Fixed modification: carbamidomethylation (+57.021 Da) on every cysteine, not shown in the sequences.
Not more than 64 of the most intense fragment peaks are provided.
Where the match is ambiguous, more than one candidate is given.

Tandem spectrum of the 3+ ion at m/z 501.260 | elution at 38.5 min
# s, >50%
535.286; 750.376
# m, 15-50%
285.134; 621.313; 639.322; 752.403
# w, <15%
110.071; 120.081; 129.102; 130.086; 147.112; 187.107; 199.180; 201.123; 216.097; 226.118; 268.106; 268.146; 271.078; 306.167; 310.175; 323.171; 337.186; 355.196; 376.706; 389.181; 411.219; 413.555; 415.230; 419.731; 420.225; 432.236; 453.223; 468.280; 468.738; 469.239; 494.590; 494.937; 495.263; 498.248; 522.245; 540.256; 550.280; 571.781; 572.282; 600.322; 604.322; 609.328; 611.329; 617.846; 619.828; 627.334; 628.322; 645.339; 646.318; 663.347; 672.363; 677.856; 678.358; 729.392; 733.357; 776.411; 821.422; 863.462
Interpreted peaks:
535.286  y4
750.376  y6
621.313  b6-H2O
639.322  b6
285.134  b2
752.403  b7
216.097  internal SQ
540.256  b5
495.263  precursor-H2O+++
147.112  y1
226.118  internal QP
863.462  y7
420.225  b8++
268.146  y4++
310.175  y2
376.706  b7++
129.102  y1-H2O
600.322  y11-H2O++
646.318  y5-NH3
663.347  y5
821.422  b8-H2O
733.357  y6-NH3
453.223  b4
187.107  internal SV
110.071  immonium H
522.245  b5-H2O
611.329  a6
389.181  internal PQY
355.196  internal PASV
678.358  y12++ isotope
130.086  y1-NH3
411.219  b8-H2O++
432.236  y7++
468.280  internal PASVL
120.081  immonium F
201.123  internal LS
677.856  y12++
609.328  y11++
Potential peptides: {"FHPASVLSQPQYK": "90%"}
Formula: C70H104N18O19 | Theoretical neutral mass: 1500.7725 Da | Backbone bonds with an ion: 10 of 12 | Protein: 3'-5' RNA helicase YTHDC2 (YTHDC2, Q9H6S0) | Location: 1003-1015 | Species: Homo sapiens | Order taken from the database: P3-A4, P10-Q11

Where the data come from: The sample under study is from Homo sapiens. Proteolysis: trypsin. The peptide ions were fragmented by HCD.